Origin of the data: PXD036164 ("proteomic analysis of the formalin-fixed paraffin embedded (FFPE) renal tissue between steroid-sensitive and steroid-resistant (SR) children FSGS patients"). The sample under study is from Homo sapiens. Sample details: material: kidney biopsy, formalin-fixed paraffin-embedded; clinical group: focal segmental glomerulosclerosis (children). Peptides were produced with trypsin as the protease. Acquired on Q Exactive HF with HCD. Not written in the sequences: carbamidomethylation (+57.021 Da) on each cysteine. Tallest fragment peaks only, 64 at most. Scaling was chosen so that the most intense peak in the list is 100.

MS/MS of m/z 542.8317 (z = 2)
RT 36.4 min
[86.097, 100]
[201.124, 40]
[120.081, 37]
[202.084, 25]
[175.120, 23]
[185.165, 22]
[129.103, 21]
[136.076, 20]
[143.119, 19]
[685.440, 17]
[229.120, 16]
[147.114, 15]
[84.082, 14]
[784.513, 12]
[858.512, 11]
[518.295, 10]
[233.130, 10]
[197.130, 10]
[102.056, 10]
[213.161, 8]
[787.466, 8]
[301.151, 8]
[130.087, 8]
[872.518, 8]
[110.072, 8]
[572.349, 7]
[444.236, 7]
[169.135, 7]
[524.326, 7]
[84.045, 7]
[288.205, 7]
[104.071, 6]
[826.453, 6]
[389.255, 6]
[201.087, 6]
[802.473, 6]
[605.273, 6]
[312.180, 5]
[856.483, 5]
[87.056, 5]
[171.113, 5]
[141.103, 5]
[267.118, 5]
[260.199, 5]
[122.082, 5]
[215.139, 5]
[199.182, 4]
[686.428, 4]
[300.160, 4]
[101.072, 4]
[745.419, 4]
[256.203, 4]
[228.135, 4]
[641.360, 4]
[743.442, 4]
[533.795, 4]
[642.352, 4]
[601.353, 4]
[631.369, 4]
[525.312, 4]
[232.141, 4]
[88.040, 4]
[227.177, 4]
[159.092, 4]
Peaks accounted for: y1 +R 175.120, y2 +G 232.141, y5 +NLI 572.349, y6 +I 685.440, y7 +V 784.513, b2 +SN 202.084, b3 +V 301.151, Imm-L/I 86.097, Imm-N 87.056
Best match: SNVVINLIGR
Assignment confidence: confident, 99%
Elemental formula: C47H85N15O14
Precursor error: +8.1 ppm
Explained intensity: 30%
Protein: NADH dehydrogenase [ubiquinone] 1 alpha subcomplex subunit 9, mitochondrial (NDUFA9, Q16795)
Taxon: Homo sapiens